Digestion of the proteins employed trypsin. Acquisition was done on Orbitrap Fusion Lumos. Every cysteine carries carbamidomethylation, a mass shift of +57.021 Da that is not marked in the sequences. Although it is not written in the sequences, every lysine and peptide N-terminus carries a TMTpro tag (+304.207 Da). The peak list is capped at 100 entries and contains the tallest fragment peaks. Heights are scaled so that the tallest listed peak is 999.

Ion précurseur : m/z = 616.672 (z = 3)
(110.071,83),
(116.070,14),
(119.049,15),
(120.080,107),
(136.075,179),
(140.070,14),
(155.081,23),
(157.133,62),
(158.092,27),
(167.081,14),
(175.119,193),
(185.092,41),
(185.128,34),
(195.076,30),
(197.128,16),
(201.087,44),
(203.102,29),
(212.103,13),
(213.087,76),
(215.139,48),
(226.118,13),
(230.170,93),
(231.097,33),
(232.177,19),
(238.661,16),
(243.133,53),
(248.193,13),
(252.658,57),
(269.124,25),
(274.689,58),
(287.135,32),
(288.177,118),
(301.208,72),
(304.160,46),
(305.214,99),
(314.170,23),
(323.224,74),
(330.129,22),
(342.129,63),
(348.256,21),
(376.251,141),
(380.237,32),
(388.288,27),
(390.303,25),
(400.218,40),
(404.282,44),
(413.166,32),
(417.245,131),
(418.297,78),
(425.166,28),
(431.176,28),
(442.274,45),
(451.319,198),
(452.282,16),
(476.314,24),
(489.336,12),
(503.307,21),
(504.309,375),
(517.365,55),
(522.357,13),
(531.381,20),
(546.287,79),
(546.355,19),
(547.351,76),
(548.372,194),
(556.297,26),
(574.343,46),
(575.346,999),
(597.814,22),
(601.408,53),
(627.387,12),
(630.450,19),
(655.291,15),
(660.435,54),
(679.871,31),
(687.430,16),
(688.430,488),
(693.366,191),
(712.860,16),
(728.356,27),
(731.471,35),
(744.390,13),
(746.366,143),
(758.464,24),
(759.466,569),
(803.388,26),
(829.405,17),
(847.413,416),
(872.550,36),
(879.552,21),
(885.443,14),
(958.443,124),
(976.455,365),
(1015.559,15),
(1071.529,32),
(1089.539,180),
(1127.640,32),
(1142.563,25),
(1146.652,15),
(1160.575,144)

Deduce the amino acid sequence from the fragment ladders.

Taking the precursor at m/z 616.672 with its charge of 3+, we get a neutral mass of 1846.994 Da.

y fragments, read from the C-terminus, starting with one water and one proton (19.018):
y1 175.119: +156.101 = R
y2 304.160: +129.041 = E
y3 417.245: +113.085 = L/I
y4 546.287: +129.042 = E
y6 746.366: +200.079 = possibly A + E (order not shown)
y7 847.413: +101.047 = T
y8 976.455: +129.042 = E
y9 1089.539: +113.084 = L/I
y10 1160.575: +71.036 = A
Step from the last y ion to MH+: 687.43 = residues left unassigned

The b-ion series, read from the N-terminus, with a start of 1.007 (one proton):
b1 376.251: +375.244 = A with the terminal +304.21
b2 504.309: +128.058 = Q
b3 575.346: +71.037 = A
b4 688.430: +113.084 = L/I
b5 759.466: +71.036 = A
b6 872.550: +113.084 = L/I

That gives AQALALET<gap 200.079>ELER; these steps do not settle the rest. Any L could be I.

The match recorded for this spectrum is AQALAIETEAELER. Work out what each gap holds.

200.079: EA, 200.080 by calculation
Its calculated mass is 1846.996 Da, and the precursor gives 1846.994.

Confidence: 0.99
Fragment annotation: 575.346 [b3+], 759.466 [b5+], 688.430 [b4+], 847.413 [y7+], 504.309 [b2+], 976.455 [y8+], 175.119 [y1+], 1089.539 [y9+], 1160.575 [y10+], 746.366 [y6+], 376.251 [b1+], 417.245 [y3+], 958.443 [y8-H2O+], 305.214 [tag ion], 546.287 [y4+], 547.351 [a3+], 213.087 [internal-ET-H2O], 157.133 [internal-AL-CO], 660.435 [a4+], 243.133 [internal-IE], 215.139 [internal-IE-CO], 304.160 [y2+], 201.087 [internal-EA], 400.218 [y3-NH3+], 872.550 [b6+], 731.471 [a5+], 185.128 [internal-AL], 231.097 [internal-ET], 1071.529 [y9-H2O+], 287.135 [y2-NH3+], 203.102 [internal-ET-CO], 431.176 [internal-ETEA], 728.356 [y6-H2O+], 158.092 [y1-NH3+], 1142.563 [y10-H2O+], 476.314 [a2+], 314.170 [internal-AIE], 330.129 [internal-EAE], 348.256 [a1+], 829.405 [y7-H2O+]